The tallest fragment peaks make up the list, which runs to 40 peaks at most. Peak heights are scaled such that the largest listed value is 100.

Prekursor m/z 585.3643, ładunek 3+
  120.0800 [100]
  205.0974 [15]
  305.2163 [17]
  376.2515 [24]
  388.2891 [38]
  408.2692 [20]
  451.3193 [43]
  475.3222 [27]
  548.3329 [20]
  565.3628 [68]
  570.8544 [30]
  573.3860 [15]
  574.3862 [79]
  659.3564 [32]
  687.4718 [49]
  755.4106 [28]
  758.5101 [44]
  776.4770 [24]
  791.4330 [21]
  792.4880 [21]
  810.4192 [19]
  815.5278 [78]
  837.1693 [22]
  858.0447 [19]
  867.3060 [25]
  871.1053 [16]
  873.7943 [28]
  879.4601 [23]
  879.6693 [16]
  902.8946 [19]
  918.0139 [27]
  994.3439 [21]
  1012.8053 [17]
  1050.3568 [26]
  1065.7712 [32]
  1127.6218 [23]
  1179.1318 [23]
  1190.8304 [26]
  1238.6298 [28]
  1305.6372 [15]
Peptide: (tmtpro)-AVVLAGFGGLNK(tmtpro)
Conf.: 99%
Mods: a TMTpro tag on the N-terminus and a TMTpro tag on K12
Chemical formula: C69[13C]14H138N16[15N]4O20
Taxon: Homo sapiens
Order taken from the database: G8-L10
Fragment annotation:
120.08	imm. F
574.39	b3
815.53	b6
565.36	y2
687.47	b4
758.51	b5
451.32	y1
475.32	b2
376.25	b1
792.49	y5
548.33	y2-NH3
305.22	intact tag
205.10	GF internal

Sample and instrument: This sample is of Homo sapiens origin. Sample details: run type: fraction series; material: spinal cord tissue; extract: high-pH reversed-phase peptide fraction; fraction: 49. Proteins were cut into peptides with trypsin. Note that the data were acquired on Orbitrap Astral with HCD fragmentation.